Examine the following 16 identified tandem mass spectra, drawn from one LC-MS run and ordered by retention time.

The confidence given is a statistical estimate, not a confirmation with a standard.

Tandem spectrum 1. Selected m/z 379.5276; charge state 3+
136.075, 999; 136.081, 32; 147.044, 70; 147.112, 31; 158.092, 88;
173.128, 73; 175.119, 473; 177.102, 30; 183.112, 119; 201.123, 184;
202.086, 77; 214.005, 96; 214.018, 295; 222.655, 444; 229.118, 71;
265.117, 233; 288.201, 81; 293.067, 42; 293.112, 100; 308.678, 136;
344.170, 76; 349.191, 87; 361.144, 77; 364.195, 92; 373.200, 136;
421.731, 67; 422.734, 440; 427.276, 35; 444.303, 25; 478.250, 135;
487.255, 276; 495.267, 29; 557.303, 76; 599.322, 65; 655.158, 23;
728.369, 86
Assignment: YEVEGDLRR [0.99]
Elemental formula: C48H77N15O17
Explained intensity: 74%
Bond coverage: 6 of 8
Residues whose order the peaks leave open: G5-D6, L7-R8
Fragment matches:
* 175.119 = y1
* 444.303 = y3
* 222.655 = y3²⁺
* 308.678 = y5²⁺
* 373.200 = y6²⁺
* 422.734 = y7²⁺
* 487.255 = y8²⁺
* 293.112 = b2
* 158.092 = y1-NH3
* 427.276 = y3-NH3
* 599.322 = y5-NH3
* 728.369 = y6-NH3
* 364.195 = y6-H2O²⁺
* 478.250 = y8-H2O²⁺
* 265.117 = a2
* 201.123 = int(EV-CO)
* 229.118 = int(EV)
* 136.075 = immonium Y

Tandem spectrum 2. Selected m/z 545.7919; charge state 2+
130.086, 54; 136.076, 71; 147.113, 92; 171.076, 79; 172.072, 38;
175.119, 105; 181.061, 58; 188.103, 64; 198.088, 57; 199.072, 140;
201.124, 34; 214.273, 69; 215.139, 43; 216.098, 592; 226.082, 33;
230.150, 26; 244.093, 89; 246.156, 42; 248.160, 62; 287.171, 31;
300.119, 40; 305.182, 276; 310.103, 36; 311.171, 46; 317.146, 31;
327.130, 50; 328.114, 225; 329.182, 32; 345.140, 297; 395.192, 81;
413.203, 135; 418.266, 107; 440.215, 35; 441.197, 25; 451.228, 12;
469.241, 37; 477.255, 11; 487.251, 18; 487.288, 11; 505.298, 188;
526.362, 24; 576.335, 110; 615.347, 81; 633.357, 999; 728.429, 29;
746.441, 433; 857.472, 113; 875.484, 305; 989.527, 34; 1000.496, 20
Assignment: TNELGASIGTK [0.99]
Elemental formula: C45H79N13O18
Explained intensity: 83%
Bond coverage: 10 of 10
Residues whose order the peaks leave open: none
Fragment matches:
* 147.113 = y1
* 248.160 = y2
* 305.182 = y3
* 418.266 = y4
* 505.298 = y5
* 576.335 = y6
* 633.357 = y7
* 746.441 = y8
* 875.484 = y9
* 989.527 = y10
* 216.098 = b2
* 345.140 = b3
* 130.086 = y1-NH3
* 230.150 = y2-H2O
* 287.171 = y3-H2O
* 487.288 = y5-H2O
* 615.347 = y7-H2O
* 728.429 = y8-H2O
* 857.472 = y9-H2O
* 198.088 = b2-H2O
* 199.072 = b2-NH3
* 327.130 = b3-H2O
* 328.114 = b3-NH3
* 440.215 = b4-H2O
* 441.197 = b4-NH3
* 188.103 = a2
* 317.146 = a3
* 201.124 = int(SI)
* 226.082 = int(NE-H2O)
* 244.093 = int(NE)
* 329.182 = int(LGAS)

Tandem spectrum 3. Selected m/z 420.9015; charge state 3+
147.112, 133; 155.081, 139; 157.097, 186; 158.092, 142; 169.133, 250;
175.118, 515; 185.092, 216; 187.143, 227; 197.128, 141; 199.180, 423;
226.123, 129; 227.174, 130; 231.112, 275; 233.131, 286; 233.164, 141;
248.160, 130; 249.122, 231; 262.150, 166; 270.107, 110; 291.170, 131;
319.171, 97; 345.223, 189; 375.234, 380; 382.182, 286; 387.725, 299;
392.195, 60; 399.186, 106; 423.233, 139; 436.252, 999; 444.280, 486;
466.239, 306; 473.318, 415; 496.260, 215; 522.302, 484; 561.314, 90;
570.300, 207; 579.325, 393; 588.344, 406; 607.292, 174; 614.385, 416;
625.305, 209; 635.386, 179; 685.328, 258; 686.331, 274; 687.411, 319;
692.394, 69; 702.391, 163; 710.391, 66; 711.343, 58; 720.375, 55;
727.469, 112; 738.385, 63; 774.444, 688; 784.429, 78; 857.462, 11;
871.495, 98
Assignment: EFIPSVDKGIR [0.90]
Elemental formula: C57H93N15O17
Explained intensity: 35%
Bond coverage: 7 of 10
Residues whose order the peaks leave open: E1-I3, G9-I10
Fragment matches:
* 175.118 = y1
* 345.223 = y3
* 473.318 = y4
* 588.344 = y5
* 687.411 = y6
* 774.444 = y7
* 387.725 = y7²⁺
* 871.495 = y8
* 436.252 = y8²⁺
* 291.170 = y8³⁺
* 158.092 = y1-NH3
* 249.122 = a2
* 399.186 = int(PSVD)
Likely interfering peptide: GPDFFTR (2+, m/z 420.21): b2 155.081, b3 270.107, y3 423.233, y4 570.300, y5 685.328

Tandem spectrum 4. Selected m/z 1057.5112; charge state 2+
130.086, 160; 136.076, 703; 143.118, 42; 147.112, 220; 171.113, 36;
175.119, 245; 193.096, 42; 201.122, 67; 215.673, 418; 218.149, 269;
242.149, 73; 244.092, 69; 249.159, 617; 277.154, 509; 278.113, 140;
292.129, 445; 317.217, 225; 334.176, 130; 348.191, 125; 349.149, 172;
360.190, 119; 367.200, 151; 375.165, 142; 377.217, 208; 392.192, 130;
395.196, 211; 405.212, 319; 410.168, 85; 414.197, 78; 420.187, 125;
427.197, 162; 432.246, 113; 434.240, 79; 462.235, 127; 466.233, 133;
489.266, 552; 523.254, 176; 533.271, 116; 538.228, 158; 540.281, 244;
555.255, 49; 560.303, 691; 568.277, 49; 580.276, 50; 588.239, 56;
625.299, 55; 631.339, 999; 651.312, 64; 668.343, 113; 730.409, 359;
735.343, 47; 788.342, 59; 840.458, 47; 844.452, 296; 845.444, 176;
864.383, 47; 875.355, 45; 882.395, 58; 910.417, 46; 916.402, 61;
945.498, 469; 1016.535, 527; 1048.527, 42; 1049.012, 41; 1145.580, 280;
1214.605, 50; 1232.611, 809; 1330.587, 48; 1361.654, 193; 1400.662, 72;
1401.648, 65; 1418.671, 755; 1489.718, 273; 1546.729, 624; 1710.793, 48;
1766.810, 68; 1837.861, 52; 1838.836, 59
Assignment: LYAGYGAGESEATNVAAGDVAK [0.99]
Elemental formula: C91H140N24O34
Explained intensity: 76%
Bond coverage: 20 of 21
Residues whose order the peaks leave open: L1-Y2
Fragment matches:
* 147.112 = y1
* 218.149 = y2
* 317.217 = y3
* 432.246 = y4
* 489.266 = y5
* 560.303 = y6
* 631.339 = y7
* 730.409 = y8
* 844.452 = y9
* 945.498 = y10
* 1016.535 = y11
* 1145.580 = y12
* 1232.611 = y13
* 1361.654 = y14
* 1418.671 = y15
* 1489.718 = y16
* 1546.729 = y17
* 1766.810 = y19
* 1837.861 = y20
* 277.154 = b2
* 348.191 = b3
* 405.212 = b4
* 568.277 = b5
* 625.299 = b6
* 882.395 = b9
* 130.086 = y1-NH3
* 201.122 = y2-NH3
* 1214.605 = y13-H2O
* 1400.662 = y15-H2O
* 1401.648 = y15-NH3
* 910.417 = y20-H2O²⁺
* 735.343 = b8-H2O
* 864.383 = b9-H2O
* 249.159 = a2
* 377.217 = a4
* 540.281 = a5
* 143.118 = int(VA-CO)
* 171.113 = int(VA)
* 242.149 = int(VAA)
* 244.092 = int(AGD)
* 278.113 = int(GYG)
* 292.129 = int(YAG)
* 349.149 = int(AGYG)
* 136.076 = immonium Y

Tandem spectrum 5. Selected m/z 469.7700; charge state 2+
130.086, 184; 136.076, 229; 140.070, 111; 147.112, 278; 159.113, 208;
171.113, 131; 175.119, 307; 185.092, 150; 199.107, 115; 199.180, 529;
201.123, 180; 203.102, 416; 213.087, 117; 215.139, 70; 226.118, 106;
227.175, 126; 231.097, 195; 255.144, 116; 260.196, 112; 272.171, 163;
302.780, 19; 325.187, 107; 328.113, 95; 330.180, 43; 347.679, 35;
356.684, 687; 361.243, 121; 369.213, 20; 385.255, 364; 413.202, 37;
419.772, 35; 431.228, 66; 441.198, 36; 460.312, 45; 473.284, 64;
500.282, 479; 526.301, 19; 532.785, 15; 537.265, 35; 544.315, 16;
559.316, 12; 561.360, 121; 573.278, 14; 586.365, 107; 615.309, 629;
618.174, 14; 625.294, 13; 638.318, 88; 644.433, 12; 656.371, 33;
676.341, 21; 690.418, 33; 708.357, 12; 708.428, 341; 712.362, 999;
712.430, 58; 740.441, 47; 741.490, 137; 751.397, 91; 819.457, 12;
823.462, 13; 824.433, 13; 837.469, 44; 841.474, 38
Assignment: LLPDDLPR [0.99]
Elemental formula: C42H71N11O13
Explained intensity: 53%
Bond coverage: 6 of 7
Residues whose order the peaks leave open: none
Fragment matches:
* 175.119 = y1
* 272.171 = y2
* 385.255 = y3
* 500.282 = y4
* 615.309 = y5
* 712.362 = y6
* 356.684 = y6²⁺
* 227.175 = b2
* 255.144 = y2-NH3
* 347.679 = y6-H2O²⁺
* 199.180 = a2
* 185.092 = int(PD-CO)
* 213.087 = int(PD)
* 328.113 = int(PDD)
* 441.198 = int(LPDD)

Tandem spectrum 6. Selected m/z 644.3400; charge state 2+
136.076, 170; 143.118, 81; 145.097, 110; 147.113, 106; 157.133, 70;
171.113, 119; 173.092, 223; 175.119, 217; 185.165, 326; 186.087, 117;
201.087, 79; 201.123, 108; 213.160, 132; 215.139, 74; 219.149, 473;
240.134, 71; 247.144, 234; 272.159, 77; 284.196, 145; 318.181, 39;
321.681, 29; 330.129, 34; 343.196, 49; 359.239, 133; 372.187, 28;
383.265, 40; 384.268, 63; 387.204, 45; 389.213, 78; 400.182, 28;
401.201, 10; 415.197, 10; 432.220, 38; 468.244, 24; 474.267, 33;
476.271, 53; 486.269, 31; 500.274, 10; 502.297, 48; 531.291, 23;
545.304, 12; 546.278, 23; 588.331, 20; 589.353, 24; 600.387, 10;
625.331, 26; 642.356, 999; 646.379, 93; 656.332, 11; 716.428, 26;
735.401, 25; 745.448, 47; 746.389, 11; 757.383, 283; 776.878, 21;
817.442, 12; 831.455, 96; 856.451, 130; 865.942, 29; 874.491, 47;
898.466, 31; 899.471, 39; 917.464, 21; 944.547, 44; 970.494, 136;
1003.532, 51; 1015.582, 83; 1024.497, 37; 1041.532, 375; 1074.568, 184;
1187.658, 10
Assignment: FVANVDPADLAR [0.99]
Elemental formula: C57H90N16O18
Explained intensity: 53%
Bond coverage: 9 of 11
Residues whose order the peaks leave open: F1-V2, L10-A11
Fragment matches:
* 175.119 = y1
* 359.239 = y3
* 474.267 = y4
* 545.304 = y5
* 642.356 = y6
* 321.681 = y6²⁺
* 757.383 = y7
* 856.451 = y8
* 970.494 = y9
* 1041.532 = y10
* 247.144 = b2
* 318.181 = b3
* 432.220 = b4
* 531.291 = b5
* 625.331 = y6-NH3
* 415.197 = b4-NH3
* 219.149 = a2
* 143.118 = int(VA-CO)
* 171.113 = int(VA)
* 186.087 = int(AN)
* 400.182 = int(ANVD)
* 468.244 = int(PADLA)

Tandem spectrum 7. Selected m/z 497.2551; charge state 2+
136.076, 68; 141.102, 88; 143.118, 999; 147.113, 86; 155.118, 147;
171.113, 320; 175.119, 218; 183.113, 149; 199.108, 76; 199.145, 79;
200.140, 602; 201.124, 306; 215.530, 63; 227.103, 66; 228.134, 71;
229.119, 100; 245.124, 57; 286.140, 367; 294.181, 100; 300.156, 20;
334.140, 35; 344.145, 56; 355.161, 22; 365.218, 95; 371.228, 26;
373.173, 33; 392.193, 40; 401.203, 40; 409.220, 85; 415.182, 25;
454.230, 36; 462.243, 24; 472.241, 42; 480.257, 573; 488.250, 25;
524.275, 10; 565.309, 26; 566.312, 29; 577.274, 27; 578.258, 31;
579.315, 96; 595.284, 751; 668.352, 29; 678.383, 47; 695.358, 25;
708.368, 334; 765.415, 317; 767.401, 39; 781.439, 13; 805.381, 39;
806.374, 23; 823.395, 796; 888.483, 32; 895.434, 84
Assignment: GLDIDAFSR [0.99]
Elemental formula: C43H68N12O15
Explained intensity: 67%
Bond coverage: 6 of 8
Residues whose order the peaks leave open: G1-L2, F7-S8
Fragment matches:
* 175.119 = y1
* 409.220 = y3
* 480.257 = y4
* 595.284 = y5
* 708.368 = y6
* 823.395 = y7
* 171.113 = b2
* 286.140 = b3
* 245.124 = y2-NH3
* 392.193 = y3-NH3
* 462.243 = y4-H2O
* 577.274 = y5-H2O
* 578.258 = y5-NH3
* 805.381 = y7-H2O
* 806.374 = y7-NH3
* 143.118 = a2
* 488.250 = precursor-H2O²⁺
* 201.124 = int(LD-CO)
* 229.119 = int(LD)
* 300.156 = int(IDA)
* 334.140 = int(DAF)
* 344.145 = int(DID)
* 415.182 = int(DIDA)

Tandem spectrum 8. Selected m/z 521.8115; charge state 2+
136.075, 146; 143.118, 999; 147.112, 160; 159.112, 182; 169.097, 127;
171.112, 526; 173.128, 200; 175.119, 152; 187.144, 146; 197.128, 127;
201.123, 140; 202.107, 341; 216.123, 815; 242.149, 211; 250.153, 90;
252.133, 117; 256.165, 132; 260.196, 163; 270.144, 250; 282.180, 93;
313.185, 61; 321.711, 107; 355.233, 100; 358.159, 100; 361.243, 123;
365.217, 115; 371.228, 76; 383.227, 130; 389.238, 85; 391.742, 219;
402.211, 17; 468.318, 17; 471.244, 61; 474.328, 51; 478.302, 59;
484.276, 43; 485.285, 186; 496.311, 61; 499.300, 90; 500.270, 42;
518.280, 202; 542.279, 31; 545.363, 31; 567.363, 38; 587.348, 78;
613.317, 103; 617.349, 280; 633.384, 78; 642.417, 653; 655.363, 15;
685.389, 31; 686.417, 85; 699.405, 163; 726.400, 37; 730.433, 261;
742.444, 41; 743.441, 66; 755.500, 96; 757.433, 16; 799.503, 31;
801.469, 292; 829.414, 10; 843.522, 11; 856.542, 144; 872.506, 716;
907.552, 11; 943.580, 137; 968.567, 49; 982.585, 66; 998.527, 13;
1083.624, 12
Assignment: AVAALVEELK [0.99]
Elemental formula: C47H83N11O15
Explained intensity: 42%
Bond coverage: 8 of 9
Residues whose order the peaks leave open: A1-V2
Fragment matches:
* 147.112 = y1
* 260.196 = y2
* 389.238 = y3
* 518.280 = y4
* 617.349 = y5
* 730.433 = y6
* 801.469 = y7
* 872.506 = y8
* 171.112 = b2
* 242.149 = b3
* 313.185 = b4
* 371.228 = y3-H2O
* 500.270 = y4-H2O
* 143.118 = a2
* 256.165 = int(AAL)
* 355.233 = int(VAAL)
* 358.159 = int(VEE)
* 471.244 = int(LVEE)

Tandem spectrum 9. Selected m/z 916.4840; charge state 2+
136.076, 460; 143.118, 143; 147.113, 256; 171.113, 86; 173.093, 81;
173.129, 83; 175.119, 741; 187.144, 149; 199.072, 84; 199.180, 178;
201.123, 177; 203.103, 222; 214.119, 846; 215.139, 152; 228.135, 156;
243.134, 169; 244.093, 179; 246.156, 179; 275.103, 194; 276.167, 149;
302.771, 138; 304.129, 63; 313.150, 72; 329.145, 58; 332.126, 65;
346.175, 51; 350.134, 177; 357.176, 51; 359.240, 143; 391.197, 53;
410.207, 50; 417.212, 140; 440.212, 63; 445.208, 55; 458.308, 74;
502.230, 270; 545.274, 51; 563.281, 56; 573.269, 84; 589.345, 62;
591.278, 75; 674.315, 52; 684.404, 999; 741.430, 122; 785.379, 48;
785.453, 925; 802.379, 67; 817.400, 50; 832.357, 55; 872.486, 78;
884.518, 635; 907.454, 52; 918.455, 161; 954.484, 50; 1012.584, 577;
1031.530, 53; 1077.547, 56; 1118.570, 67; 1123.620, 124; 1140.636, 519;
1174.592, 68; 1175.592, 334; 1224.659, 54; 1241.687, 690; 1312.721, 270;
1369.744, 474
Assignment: EYGLGATQQVTPEVLAR [0.99]
Elemental formula: C80H130N22O27
Explained intensity: 67%
Bond coverage: 13 of 16
Residues whose order the peaks leave open: E1-G3, P12-E13
Fragment matches:
* 175.119 = y1
* 246.156 = y2
* 359.240 = y3
* 458.308 = y4
* 684.404 = y6
* 785.453 = y7
* 884.518 = y8
* 1012.584 = y9
* 1140.636 = y10
* 1241.687 = y11
* 1312.721 = y12
* 1369.744 = y13
* 350.134 = b3
* 591.278 = b6
* 1123.620 = y10-NH3
* 1224.659 = y11-NH3
* 275.103 = b2-H2O
* 332.126 = b3-H2O
* 445.208 = b4-H2O
* 502.230 = b5-H2O
* 573.269 = b6-H2O
* 674.315 = b7-H2O
* 802.379 = b8-H2O
* 563.281 = a6
* 143.118 = int(GL-CO)
* 171.113 = int(GL)
* 173.093 = int(AT)
* 173.129 = int(VT-CO)
* 201.123 = int(VT)
* 228.135 = int(QV)
* 391.197 = int(YGLG)
* 136.076 = immonium Y

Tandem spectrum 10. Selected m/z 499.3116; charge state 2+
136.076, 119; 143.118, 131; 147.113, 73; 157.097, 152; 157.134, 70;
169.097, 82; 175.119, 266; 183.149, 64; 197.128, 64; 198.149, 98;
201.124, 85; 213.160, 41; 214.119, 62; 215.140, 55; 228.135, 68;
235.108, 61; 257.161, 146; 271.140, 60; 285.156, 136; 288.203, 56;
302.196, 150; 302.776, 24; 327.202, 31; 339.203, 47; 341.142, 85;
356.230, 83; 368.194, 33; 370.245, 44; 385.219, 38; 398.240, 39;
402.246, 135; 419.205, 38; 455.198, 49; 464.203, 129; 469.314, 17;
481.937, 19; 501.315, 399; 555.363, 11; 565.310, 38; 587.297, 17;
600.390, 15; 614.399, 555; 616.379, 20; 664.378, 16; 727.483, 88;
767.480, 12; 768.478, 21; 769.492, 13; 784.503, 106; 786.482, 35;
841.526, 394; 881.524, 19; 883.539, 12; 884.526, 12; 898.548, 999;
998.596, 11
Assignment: VGGGLLVNLR [0.99]
Elemental formula: C44H80N14O12
Explained intensity: 64%
Bond coverage: 9 of 9
Residues whose order the peaks leave open: none
Fragment matches:
* 175.119 = y1
* 288.203 = y2
* 402.246 = y3
* 501.315 = y4
* 614.399 = y5
* 727.483 = y6
* 784.503 = y7
* 841.526 = y8
* 898.548 = y9
* 157.097 = b2
* 214.119 = b3
* 271.140 = b4
* 385.219 = y3-NH3
* 767.480 = y7-NH3
* 881.524 = y9-NH3
* 213.160 = int(LV)
* 228.135 = int(NL)
* 285.156 = int(GGGL)
* 327.202 = int(LVN)

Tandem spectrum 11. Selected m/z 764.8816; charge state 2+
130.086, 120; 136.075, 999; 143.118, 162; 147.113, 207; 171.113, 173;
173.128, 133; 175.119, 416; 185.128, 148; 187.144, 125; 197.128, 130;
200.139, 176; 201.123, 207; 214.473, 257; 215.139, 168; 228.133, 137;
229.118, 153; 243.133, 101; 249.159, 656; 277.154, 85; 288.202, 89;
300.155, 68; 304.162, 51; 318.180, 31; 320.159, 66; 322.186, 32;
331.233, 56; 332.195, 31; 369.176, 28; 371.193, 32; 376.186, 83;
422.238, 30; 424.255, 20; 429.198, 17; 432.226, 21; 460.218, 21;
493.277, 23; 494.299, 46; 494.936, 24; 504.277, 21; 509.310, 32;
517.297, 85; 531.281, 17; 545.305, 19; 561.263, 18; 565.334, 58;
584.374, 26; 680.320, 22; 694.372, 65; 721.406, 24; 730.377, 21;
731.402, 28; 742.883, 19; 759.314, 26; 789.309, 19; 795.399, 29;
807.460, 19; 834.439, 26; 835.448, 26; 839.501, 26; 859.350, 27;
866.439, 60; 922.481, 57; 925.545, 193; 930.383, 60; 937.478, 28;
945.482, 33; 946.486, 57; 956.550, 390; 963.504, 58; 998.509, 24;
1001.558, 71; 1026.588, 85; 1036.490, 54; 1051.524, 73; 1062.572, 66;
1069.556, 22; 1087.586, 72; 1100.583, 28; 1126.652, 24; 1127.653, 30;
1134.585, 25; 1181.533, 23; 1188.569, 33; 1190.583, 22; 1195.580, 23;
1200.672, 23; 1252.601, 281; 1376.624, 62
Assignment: YIGGSEDLEAYLAK [0.99]
Elemental formula: C69H105N15O24
Explained intensity: 42%
Bond coverage: 10 of 13
Residues whose order the peaks leave open: Y1-I2, G4-S5, L12-A13
Fragment matches:
* 147.113 = y1
* 331.233 = y3
* 494.299 = y4
* 565.334 = y5
* 694.372 = y6
* 807.460 = y7
* 922.481 = y8
* 1051.524 = y9
* 1195.580 = y11
* 1252.601 = y12
* 277.154 = b2
* 130.086 = y1-NH3
* 200.139 = y2-H2O
* 201.123 = y2-NH3
* 460.218 = b5-H2O
* 249.159 = a2
* 228.133 = int(IGG)
* 429.198 = int(DLEA)
* 136.075 = immonium Y

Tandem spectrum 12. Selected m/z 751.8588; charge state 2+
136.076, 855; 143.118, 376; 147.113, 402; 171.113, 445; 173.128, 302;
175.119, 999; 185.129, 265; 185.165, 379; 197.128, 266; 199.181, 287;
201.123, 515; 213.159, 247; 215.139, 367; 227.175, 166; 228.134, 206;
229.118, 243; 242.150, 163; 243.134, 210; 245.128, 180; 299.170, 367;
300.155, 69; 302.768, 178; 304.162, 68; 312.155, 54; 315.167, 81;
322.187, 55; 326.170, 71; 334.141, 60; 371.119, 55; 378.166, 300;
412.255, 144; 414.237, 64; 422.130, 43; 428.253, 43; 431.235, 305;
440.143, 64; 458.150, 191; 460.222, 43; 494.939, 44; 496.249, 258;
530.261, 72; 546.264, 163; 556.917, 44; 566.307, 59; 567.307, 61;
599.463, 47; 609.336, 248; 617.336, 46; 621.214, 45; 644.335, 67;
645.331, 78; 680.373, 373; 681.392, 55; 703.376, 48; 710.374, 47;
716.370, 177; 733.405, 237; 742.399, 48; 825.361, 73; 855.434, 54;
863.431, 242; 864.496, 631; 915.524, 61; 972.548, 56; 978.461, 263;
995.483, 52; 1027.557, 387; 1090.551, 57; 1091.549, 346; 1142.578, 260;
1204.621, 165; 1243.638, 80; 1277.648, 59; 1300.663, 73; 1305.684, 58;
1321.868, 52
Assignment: SDGTDYLAALGTYR [0.99]
Elemental formula: C65H99N17O24
Explained intensity: 34%
Bond coverage: 9 of 13
Residues whose order the peaks leave open: S1-D2, L7-A8, G11-Y13
Fragment matches:
* 175.119 = y1
* 496.249 = y4
* 609.336 = y5
* 680.373 = y6
* 864.496 = y8
* 1027.557 = y9
* 1142.578 = y10
* 1243.638 = y11
* 1300.663 = y12
* 733.405 = y7-H2O
* 458.150 = b5-H2O
* 621.214 = b6-H2O
* 242.150 = int(ALG)
* 136.076 = immonium Y

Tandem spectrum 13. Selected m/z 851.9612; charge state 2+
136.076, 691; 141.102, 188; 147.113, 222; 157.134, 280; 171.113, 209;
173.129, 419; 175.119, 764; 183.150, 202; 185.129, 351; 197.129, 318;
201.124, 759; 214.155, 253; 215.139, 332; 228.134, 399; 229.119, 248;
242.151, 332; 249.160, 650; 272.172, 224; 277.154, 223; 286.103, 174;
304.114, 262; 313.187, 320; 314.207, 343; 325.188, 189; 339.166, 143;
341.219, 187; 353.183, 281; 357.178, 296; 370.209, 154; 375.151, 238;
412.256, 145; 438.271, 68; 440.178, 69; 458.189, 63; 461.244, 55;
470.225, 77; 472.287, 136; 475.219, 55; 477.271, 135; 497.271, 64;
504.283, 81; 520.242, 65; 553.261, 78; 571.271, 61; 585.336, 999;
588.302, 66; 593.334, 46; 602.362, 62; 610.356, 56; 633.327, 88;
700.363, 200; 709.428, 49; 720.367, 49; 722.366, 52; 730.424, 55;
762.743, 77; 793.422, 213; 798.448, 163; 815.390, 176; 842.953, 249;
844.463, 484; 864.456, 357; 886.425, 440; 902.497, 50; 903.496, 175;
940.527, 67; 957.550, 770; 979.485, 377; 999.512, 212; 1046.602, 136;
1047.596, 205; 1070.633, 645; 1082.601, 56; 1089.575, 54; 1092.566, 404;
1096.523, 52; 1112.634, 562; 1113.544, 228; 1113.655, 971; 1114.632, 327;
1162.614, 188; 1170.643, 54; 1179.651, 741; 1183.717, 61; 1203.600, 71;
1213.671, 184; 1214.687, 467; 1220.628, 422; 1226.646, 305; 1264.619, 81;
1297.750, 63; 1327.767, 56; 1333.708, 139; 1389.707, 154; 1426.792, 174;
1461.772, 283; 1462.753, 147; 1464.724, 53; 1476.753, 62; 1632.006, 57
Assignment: QIGAIQLDASFSPISR [0.99]
Elemental formula: C75H123N21O24
Explained intensity: 19%
Bond coverage: 9 of 15
Residues whose order the peaks leave open: Q1-I2, G3-A4, S10-S12, P13-S15
Fragment matches:
* 175.119 = y1
* 472.287 = y4
* 793.422 = y7
* 864.456 = y8
* 979.485 = y9
* 1092.566 = y10
* 1220.628 = y11
* 1333.708 = y12
* 1461.772 = y14
* 242.151 = b2
* 370.209 = b4
* 1203.600 = y11-NH3
* 353.183 = b4-NH3
* 593.334 = b6-H2O
* 214.155 = a2
* 842.953 = precursor-H2O²⁺

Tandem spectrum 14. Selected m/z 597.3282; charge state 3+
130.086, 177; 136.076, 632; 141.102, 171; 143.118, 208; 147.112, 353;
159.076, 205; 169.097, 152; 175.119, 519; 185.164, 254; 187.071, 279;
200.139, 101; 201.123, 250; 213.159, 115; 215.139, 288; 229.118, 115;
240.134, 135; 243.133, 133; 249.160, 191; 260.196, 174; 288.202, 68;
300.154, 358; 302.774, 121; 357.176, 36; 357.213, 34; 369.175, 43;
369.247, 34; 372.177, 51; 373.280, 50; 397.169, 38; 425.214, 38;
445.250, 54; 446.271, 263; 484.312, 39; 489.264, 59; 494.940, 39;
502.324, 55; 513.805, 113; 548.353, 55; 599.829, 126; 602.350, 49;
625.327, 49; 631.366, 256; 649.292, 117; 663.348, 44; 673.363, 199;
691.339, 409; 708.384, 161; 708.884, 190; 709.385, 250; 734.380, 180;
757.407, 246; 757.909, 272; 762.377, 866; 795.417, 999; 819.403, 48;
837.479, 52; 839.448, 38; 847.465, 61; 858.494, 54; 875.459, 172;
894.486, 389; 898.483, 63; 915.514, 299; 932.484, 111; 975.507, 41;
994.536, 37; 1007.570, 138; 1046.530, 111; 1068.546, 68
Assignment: IERYEAIGNLEEILK [0.99]
Elemental formula: C80H132N20O26
Explained intensity: 38%
Bond coverage: 11 of 14
Residues whose order the peaks leave open: I1-E2, R3-E5
Fragment matches:
* 147.112 = y1
* 260.196 = y2
* 373.280 = y3
* 502.324 = y4
* 631.366 = y5
* 858.494 = y7
* 915.514 = y8
* 243.133 = b2
* 691.339 = b5
* 762.377 = b6
* 875.459 = b7
* 932.484 = b8
* 1046.530 = b9
* 130.086 = y1-NH3
* 484.312 = y4-H2O
* 898.483 = y8-NH3
* 215.139 = a2
* 663.348 = a5
* 734.380 = a6
* 847.465 = a7
* 357.176 = int(NLE)
* 372.177 = int(LEE)
* 136.076 = immonium Y

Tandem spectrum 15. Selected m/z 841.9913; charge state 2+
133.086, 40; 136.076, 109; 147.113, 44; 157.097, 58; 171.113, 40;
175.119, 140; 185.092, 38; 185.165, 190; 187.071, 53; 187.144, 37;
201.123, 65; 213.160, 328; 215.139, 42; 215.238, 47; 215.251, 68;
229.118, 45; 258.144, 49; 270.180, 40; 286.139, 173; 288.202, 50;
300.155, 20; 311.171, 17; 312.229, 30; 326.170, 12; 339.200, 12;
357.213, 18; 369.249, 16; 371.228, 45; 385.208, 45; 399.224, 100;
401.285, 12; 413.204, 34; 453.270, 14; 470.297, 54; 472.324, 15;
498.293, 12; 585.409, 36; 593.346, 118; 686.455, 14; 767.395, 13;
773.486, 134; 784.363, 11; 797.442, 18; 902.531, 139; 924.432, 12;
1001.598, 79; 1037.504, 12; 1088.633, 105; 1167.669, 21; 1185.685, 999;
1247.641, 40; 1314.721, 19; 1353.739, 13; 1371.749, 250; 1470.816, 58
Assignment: VLVGEPSVESTIAILR [0.99]
Elemental formula: C75H131N19O24
Explained intensity: 84%
Bond coverage: 14 of 15
Residues whose order the peaks leave open: V1-L2
Fragment matches:
* 175.119 = y1
* 288.202 = y2
* 401.285 = y3
* 472.324 = y4
* 585.409 = y5
* 686.455 = y6
* 773.486 = y7
* 902.531 = y8
* 1001.598 = y9
* 1088.633 = y10
* 1185.685 = y11
* 593.346 = y11²⁺
* 1314.721 = y12
* 1371.749 = y13
* 1470.816 = y14
* 213.160 = b2
* 312.229 = b3
* 369.249 = b4
* 498.293 = b5
* 1167.669 = y11-H2O
* 1353.739 = y13-H2O
* 185.165 = a2
* 470.297 = a5
* 157.097 = int(VG)
* 185.092 = int(PS)
* 187.071 = int(GE)
* 187.144 = int(TI-CO)
* 201.123 = int(VE-CO)
* 215.139 = int(TI)
* 229.118 = int(VE)
* 270.180 = int(LVG)
* 286.139 = int(VGE)
* 399.224 = int(LVGE)
* 413.204 = int(EPSV)

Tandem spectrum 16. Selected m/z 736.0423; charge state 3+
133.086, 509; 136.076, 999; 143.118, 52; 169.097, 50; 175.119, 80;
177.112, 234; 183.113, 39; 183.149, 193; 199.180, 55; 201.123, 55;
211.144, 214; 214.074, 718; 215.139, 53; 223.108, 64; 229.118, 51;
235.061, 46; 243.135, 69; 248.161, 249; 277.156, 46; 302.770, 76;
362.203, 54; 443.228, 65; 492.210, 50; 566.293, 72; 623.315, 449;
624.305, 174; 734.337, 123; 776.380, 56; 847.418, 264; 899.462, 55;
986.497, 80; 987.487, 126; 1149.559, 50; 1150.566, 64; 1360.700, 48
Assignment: AAADYLEIPLYSYLGGFNTK [0.99]
Elemental formula: C104H152N22O31
Explained intensity: 58%
Bond coverage: 10 of 19
Residues whose order the peaks leave open: A1-Y5, L6-E7, P9-L10, Y13-L14, G16-F17, T19-K20
Fragment matches:
* 248.161 = y2
* 362.203 = y3
* 566.293 = y5
* 623.315 = y6
* 899.462 = y8
* 986.497 = y9
* 1149.559 = y10
* 492.210 = b5
* 734.337 = b7
* 847.418 = b8
* 183.149 = int(IP-CO)
* 211.144 = int(IP)
* 215.139 = int(LE-CO)
* 243.135 = int(LE)
* 277.156 = int(YL)
* 624.305 = int(PLYSY)
* 136.076 = immonium Y
* 1150.566 = y10 13C

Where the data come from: Proteolysis: trypsin. MS used: Q Exactive.